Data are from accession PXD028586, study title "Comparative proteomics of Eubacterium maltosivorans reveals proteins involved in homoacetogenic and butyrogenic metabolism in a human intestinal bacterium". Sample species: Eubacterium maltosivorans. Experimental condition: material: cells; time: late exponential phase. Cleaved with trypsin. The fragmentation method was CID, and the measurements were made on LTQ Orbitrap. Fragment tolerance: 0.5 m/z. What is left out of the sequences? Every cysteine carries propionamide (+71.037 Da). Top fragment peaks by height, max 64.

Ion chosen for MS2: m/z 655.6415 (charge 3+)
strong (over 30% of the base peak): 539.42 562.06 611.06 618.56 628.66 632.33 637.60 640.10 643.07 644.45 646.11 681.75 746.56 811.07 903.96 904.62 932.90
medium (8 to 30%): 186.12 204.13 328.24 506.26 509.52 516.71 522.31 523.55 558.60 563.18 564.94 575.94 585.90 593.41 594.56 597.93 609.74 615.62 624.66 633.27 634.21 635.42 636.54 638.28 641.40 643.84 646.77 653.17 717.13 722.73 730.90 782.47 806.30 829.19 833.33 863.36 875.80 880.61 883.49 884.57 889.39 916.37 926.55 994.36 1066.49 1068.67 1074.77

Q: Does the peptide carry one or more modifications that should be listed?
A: Yes, as follows: oxidation on M10.

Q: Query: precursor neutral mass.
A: With 1.00728 as the proton mass, (m/z − 1.00728) × 3 = 1963.903 Da.

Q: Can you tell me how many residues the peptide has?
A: The peptide is 19 residues long.

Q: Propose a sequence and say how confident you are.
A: TGGEEEVEAM(ox)KAALEAEGK [99%]

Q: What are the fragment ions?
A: 903.96 [y17++], 932.90 [y18++], 811.07 [y15++], 681.75 [y13++], 746.56 [y14++], 632.33 [y12++], 646.11 [y6], 875.80 [y16++], 624.66 [b12++], 916.37 [y9], 186.12 [y2-H2O], 717.13 [b14++], 204.13 [y2]

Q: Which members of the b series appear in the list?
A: b12 and b14.

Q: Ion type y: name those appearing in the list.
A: y2, y6, y9, y12, y13, y14, y15, y16, y17 and y18.

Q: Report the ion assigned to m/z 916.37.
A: m/z 916.37 is labelled y9, which refers to the last 9 residues (KAALEAEGK), charge 1+.

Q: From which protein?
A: 5,10-methylenetetrahydrofolate reductase (CPZ25_011930, A0A4P9C970), residues 36 to 54.